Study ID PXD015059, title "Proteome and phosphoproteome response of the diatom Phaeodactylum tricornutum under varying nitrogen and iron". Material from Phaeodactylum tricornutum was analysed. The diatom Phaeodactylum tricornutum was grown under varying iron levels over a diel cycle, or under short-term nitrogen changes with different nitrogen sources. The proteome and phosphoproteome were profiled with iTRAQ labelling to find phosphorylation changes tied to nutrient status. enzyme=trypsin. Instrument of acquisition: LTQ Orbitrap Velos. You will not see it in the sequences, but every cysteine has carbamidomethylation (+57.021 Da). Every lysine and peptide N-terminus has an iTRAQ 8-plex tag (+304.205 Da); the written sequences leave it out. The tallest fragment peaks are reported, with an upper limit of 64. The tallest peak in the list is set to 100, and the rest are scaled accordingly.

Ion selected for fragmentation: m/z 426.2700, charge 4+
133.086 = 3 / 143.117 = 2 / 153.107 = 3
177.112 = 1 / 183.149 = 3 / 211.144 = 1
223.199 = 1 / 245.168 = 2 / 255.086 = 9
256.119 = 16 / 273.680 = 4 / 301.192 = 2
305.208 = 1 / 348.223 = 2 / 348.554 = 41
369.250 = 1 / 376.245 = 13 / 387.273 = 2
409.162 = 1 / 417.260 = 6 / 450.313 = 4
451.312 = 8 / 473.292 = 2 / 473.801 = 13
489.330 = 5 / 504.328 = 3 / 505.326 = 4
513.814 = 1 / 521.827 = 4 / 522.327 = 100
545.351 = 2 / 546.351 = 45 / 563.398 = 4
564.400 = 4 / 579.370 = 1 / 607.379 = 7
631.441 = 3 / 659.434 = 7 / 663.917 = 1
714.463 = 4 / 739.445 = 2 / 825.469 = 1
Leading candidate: ALGLPLERPK [90%]
Modifications: only the fixed ones | Chemical formula: C64[13C]14H136N20[15N]2O19 | Precursor mass error: -14.9 ppm | Explained intensity: 75% | Bonds covered: 7 of 9 | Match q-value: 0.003 | Precursor neutral mass: 1701.051 Da | Stretches of unproven order: E7-P9
Interpreted peaks:
- 522.33: y6^2+
- 546.35: b3
- 348.55: y6^3+
- 376.25: b1
- 473.80: y5^2+
- 451.31: y1
- 659.43: b4
- 607.38: y8^2+
- 417.26: y4^2+
- 489.33: b2
- 183.15: int LP-28
- 631.44: a4
- 305.21: intact tag
- 663.92: y9^2+
- 211.14: int LP
- 513.81: y6-17^2+